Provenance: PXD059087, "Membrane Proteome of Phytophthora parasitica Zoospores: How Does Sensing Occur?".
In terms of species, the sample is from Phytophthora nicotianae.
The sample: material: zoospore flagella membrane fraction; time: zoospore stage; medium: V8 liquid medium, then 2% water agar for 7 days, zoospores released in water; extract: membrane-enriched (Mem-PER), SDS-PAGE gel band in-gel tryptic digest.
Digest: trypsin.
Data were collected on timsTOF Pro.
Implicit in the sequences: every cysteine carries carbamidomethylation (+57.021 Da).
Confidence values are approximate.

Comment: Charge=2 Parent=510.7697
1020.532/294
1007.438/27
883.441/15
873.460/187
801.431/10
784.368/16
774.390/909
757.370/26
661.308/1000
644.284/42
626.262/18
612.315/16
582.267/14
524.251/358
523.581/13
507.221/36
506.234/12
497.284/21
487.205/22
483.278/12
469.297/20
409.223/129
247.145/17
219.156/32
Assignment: FVIHDSFR
Probability: 0.80
Alternative assignments: FVLHDSFR (0.20)
Mass alone cannot separate the I and L versions.
Precursor neutral mass: 1019.525 Da
Peak labels, taking the likeliest candidate: 247.145 -> b2+, 409.223 -> y3+, 469.297 -> a4+, 497.284 -> b4+, 506.234 -> y4-H2O+, 507.221 -> y4-NH3+, 524.251 -> y4+, 612.315 -> b5+, 644.284 -> y5-NH3+, 661.308 -> y5+, 757.370 -> y6-NH3+, 774.390 -> y6+, 873.460 -> y7+, 1020.532 -> p+